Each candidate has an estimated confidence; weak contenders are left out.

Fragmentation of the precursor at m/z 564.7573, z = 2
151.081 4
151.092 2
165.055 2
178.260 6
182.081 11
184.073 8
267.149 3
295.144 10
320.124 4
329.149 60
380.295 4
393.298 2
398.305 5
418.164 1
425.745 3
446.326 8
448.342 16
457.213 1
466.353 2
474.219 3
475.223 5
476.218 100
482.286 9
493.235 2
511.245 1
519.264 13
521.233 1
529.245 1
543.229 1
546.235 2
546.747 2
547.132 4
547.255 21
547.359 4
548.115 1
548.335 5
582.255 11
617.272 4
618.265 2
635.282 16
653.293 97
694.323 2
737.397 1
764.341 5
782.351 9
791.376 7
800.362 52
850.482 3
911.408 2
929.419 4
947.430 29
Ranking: {"YSSPFAFFY": 0.99}
Modified residues: none
Chemical formula: C59H69N9O14
Backbone bonds with an ion: 6 of 8
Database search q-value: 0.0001
Source protein: Phosphatidylserine lipase ABHD16A (ABHD16A, O95870)
Position in protein: 73-81
Organism: Homo sapiens
Measured neutral mass: 1127.500 Da
Interpreted peaks:
151.081 4 ?
151.092 2 ?
165.055 2 ?
178.260 6 ?
182.081 11 y1
184.073 8 ?
267.149 3 internal-FF-CO
295.144 10 internal-FF
320.124 4 b3-H2O
329.149 60 y2
380.295 4 ?
393.298 2 ?
398.305 5 ?
418.164 1 ?
425.745 3 ?
446.326 8 ?
448.342 16 ?
457.213 1 ?
466.353 2 ?
474.219 3 ?
475.223 5 ?
476.218 100 y3
482.286 9 ?
493.235 2 ?
511.245 1 ?
519.264 13 ?
521.233 1 ?
529.245 1 y4-H2O
543.229 1 ?
546.235 2 ?
546.747 2 ?
547.132 4 ?
547.255 21 y4
547.359 4 ?
548.115 1 ?
548.335 5 ?
582.255 11 b5
617.272 4 ?
618.265 2 ?
635.282 16 b6-H2O
653.293 97 b6
694.323 2 y5
737.397 1 ?
764.341 5 ?
782.351 9 b7-H2O
791.376 7 y6
800.362 52 b7
850.482 3 ?
911.408 2 ?
929.419 4 b8-H2O
947.430 29 b8

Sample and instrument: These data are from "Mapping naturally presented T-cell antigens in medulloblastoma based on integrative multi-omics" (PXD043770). Origin (species): Homo sapiens. Immunopeptidomics atlas of medulloblastoma: HLA class I and class II peptides were immunoprecipitated from tumors of patients and sequenced by LC-MS/MS to find tumor-associated antigens, compared against a benign immunopeptidome database and integrated with transcriptomic and epigenetic data. Each tumor gives HLA class I and, for some, class II eluates, often with repeated injections. Sample conditions: material: brain tumor tissue; clinical group: medulloblastoma; extract: HLA class I immunoprecipitation (W6/32). Protease treatment was omitted before the peptides were measured. Instrument and fragmentation method: Orbitrap Fusion Lumos, CID.